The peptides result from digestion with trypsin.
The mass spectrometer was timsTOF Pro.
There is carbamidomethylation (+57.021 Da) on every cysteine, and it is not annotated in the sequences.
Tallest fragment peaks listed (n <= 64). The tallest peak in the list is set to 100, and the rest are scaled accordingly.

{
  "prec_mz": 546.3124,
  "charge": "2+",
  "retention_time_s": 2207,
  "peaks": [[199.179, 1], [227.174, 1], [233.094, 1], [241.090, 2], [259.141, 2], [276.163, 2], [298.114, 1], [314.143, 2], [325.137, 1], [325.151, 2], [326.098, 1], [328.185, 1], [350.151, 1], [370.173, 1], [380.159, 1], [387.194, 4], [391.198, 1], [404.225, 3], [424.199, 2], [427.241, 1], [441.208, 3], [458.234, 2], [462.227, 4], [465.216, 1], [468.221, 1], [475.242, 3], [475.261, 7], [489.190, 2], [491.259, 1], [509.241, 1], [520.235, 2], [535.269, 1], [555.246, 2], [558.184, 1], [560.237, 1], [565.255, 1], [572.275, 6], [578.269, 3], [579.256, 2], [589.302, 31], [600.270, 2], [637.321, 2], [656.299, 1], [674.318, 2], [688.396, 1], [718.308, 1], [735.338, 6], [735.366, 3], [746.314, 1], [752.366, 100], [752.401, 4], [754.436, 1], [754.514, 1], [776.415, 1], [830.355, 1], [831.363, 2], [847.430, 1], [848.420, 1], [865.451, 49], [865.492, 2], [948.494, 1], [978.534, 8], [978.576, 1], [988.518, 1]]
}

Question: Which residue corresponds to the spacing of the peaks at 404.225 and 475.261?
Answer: The distance between the peaks is 71.036, which fits the residue mass of alanine (A), 71.037.

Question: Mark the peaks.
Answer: y2 +TR at 276.163 | y3 +Q at 404.225 | y4 +A at 475.261 | y5 +N at 589.302 | y6 +Y at 752.366 | y7 +I at 865.451 | y8 +L at 978.534 | b2 +LL at 227.174 | b6 at 688.396 | y2-NH3 at 259.141 | y3-NH3 at 387.194 | y4-NH3 at 458.234 | y5-NH3 at 572.275 | y6-NH3 at 735.338 | y7-H2O at 847.430 | y7-NH3 at 848.420 | a2 at 199.179 | internal NAQ at 314.143 | internal IYN at 391.198

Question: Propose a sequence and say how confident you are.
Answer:
- LLIYNAQTR (confident)

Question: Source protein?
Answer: Ig-like domain-containing protein (A0A8C9ZYR9, Sander lucioperca), residues 47 to 55.

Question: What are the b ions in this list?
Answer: b2 and b6.

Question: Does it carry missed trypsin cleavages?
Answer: Count: 0.

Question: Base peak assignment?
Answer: For m/z 752.366, the assignment is y6: the last 6 residues (YNAQTR), charge 1+.